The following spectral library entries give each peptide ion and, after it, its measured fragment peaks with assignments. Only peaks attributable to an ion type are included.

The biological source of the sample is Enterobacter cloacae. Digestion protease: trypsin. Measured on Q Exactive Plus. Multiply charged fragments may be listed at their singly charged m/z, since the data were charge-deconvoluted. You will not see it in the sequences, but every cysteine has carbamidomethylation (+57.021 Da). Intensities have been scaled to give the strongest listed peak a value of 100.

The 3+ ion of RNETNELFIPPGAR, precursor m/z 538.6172
120.08: 44 <Imm-F> / 175.12: 23 <y1> /
249.15: 22 <y5++> / 299.14: 9 <b5-H2O++> /
400.23: 20 <y4> / 480.26: 39 <y5-NH3> /
497.28: 100 <y5> / 615.29: 13 <b5> /
716.33: 9 <a6> / 744.33: 71 <b6> /
757.44: 35 <y7> / 857.41: 41 <b7> /
976.49: 20 <a8> / 1004.48: 44 <b8>
ID confidence: 99%

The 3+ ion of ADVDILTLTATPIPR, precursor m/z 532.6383
159.08: 16 <a2> / 173.09: 9 <internal TA> /
175.12: 18 <y1> / 187.07: 24 <b2> /
187.14: 16 <internal LT-CO> / 197.13: 9 <internal LT-H2O> /
201.12: 16 <internal DI-CO> / 215.10: 8 <internal DV> /
215.14: 10 <internal LT> / 229.12: 16 <internal DI> /
241.66: 12 <y4++> / 255.15: 18 <y2-NH3> /
272.17: 19 <y2> / 330.13: 10 <internal DVD> /
401.17: 9 <b4> / 482.31: 100 <y4> /
514.25: 8 <b5> / 583.36: 33 <y5> /
654.39: 37 <y6> / 737.43: 24 <y7-H2O> /
755.44: 44 <y7> / 951.57: 10 <y9-H2O>
ID confidence: 99%

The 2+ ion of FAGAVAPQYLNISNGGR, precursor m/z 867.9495
120.08: 10 <Imm-F> / 136.08: 3 <Imm-Y> /
175.12: 4 <y1> / 219.11: 4 <b2> /
226.12: 3 <internal PQ> / 228.13: 4 <internal LN> /
276.13: 10 <b3> / 299.17: 7 <internal AGAV> /
319.18: 7 <a4> / 347.17: 12 <b4> /
446.24: 6 <b5> / 490.23: 5 <y5> /
517.28: 3 <b6> / 636.34: 3 <y12-H2O++> /
717.37: 7 <y7> / 830.45: 7 <y8> /
993.51: 6 <y9> / 1201.60: 4 <y11-NH3> /
1218.62: 100 <y11> / 1289.66: 36 <y12> /
1388.73: 8 <y13>
ID confidence: 99%

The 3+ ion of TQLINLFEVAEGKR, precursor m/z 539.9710
120.08: 96 <Imm-F> / 175.12: 33 <y1> /
199.18: 29 <internal LI-CO> / 200.14: 18 <internal IN-CO> /
227.18: 11 <internal LI> / 228.14: 28 <internal IN> /
230.11: 70 <b2> / 277.12: 11 <internal FE> /
341.22: 39 <internal LIN> / 343.20: 17 <b3> /
360.23: 14 <y3> / 489.28: 20 <y4> /
560.32: 70 <y5> / 659.39: 54 <y6> /
788.43: 82 <y7> / 935.50: 100 <y8> /
1048.58: 31 <y9> / 1162.63: 67 <y10> /
1275.71: 23 <y11> / 1388.79: 11 <y12>
ID confidence: 99%